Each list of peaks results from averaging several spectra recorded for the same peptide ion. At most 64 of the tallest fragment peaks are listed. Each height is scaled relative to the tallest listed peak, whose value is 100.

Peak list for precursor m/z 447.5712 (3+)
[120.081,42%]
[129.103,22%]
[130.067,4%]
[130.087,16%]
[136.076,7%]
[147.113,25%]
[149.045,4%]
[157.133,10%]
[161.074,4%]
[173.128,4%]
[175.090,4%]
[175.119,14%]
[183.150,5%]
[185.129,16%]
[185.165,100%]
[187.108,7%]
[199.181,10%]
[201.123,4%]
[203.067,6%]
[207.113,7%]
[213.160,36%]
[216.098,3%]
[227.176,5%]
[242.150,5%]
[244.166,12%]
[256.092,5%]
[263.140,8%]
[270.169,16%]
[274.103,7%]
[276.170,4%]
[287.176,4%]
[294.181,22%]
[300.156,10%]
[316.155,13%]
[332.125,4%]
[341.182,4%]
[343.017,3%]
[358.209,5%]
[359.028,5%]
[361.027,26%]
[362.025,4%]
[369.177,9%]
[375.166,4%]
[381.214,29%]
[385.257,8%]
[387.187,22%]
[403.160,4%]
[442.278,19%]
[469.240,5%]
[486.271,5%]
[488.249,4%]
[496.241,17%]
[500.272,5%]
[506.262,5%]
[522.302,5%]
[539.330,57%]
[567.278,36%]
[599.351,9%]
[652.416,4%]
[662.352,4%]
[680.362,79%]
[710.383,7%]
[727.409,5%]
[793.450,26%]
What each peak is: 175.119 y1, 385.257 y3, 442.278 y4, 539.330 y5, 270.169 y5(2+), 652.416 y6, 522.302 y5-NH3, 161.074 a2
Proposed peptide: GMNTEGVLPGPLR
P(correct): 90%
Elemental formula: C57H97N17O18S
Calculated monoisotopic mass: 1339.6918 Da
Bonds covered: 5 of 12
From protein: L-serine dehydratase 1 (sdaA, P16095)
Species: Escherichia coli
Order taken from the database: G1-V7, P11-L12

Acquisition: The sample material stems from Escherichia coli. How were the ions fragmented? By HCD.